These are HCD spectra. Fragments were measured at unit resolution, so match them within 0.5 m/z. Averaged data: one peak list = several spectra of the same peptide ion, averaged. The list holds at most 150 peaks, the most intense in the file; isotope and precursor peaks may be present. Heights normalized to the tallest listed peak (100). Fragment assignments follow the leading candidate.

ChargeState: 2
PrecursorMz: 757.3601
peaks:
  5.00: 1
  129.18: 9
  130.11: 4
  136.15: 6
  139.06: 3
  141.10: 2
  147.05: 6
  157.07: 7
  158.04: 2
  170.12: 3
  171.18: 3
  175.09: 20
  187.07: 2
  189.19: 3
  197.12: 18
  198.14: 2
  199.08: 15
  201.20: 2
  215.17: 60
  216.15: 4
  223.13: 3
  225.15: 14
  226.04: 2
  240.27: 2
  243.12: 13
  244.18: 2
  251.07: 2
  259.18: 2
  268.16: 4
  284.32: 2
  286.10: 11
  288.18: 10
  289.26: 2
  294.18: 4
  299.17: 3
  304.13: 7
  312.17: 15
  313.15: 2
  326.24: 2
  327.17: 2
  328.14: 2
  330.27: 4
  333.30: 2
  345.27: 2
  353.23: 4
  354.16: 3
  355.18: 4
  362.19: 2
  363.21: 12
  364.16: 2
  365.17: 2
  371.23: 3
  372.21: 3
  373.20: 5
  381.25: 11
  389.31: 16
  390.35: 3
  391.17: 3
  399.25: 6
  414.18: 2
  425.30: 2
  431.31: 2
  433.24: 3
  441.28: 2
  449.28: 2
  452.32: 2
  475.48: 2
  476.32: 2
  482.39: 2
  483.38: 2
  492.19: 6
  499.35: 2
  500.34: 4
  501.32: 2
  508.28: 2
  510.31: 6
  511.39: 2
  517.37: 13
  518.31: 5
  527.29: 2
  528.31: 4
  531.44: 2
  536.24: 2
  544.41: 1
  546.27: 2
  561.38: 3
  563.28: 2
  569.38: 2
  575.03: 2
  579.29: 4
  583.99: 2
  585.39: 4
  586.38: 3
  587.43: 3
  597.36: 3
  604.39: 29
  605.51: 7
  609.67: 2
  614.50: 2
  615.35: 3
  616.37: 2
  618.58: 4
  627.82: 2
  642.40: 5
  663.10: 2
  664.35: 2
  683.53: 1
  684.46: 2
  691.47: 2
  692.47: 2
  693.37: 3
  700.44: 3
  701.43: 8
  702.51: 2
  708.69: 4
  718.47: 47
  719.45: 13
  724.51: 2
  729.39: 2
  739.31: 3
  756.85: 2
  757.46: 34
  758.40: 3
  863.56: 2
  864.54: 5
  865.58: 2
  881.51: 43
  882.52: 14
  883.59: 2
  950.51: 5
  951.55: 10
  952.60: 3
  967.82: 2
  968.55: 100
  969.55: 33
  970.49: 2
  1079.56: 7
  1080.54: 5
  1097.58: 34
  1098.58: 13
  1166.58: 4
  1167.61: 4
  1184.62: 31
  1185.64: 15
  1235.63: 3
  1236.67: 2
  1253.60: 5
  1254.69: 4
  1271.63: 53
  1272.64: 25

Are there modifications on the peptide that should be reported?
No, none to report.

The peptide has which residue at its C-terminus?
Residue: arginine (R).

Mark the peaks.
136.15 -> imm. Y, 175.09 -> y1, 215.17 -> a2, 225.15 -> b2-H2O, 243.12 -> b2, 288.18 -> y2, 312.17 -> b3-H2O, 330.27 -> b3, 389.31 -> y3, 390.35 -> y3 iso1, 399.25 -> b4-H2O, 441.28 -> y7²⁺, 500.34 -> y4-NH3, 501.32 -> y4-NH3 iso1, 517.37 -> y4, 528.31 -> b5-H2O, 587.43 -> y5-NH3, 604.39 -> y5, 605.51 -> y5 iso1, 615.35 -> b6-H2O, 616.37 -> b6-H2O iso1, 700.44 -> y6-H2O, 701.43 -> y6-NH3, 702.51 -> y6-NH3 iso1, 718.47 -> y6, 719.45 -> y6 iso1, 864.54 -> y7-NH3, 865.58 -> y7-NH3 iso1, 881.51 -> y7, 882.52 -> y7 iso1, 950.51 -> y8-H2O, 951.55 -> y8-NH3, 952.60 -> y8-NH3 iso1, 968.55 -> y8, 969.55 -> y8 iso1, 1079.56 -> y9-H2O, 1097.58 -> y9, 1098.58 -> y9 iso1, 1166.58 -> y10-H2O, 1184.62 -> y10, 1185.64 -> y10 iso1, 1253.60 -> y11-H2O, 1271.63 -> y11, 1272.64 -> y11 iso1

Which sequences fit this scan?
ELSSESYNSQTLR
Conf.: high, 99%
Competing matches: none in contention

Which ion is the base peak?
The peak at m/z 968.55 is assigned to y8, which represents the last 8 residues (SYNSQTLR), charge 1+.

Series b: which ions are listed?
b2 and b3.

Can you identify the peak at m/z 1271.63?
m/z 1271.63 represents y11, namely the last 11 residues (SSESYNSQTLR), charge 1+.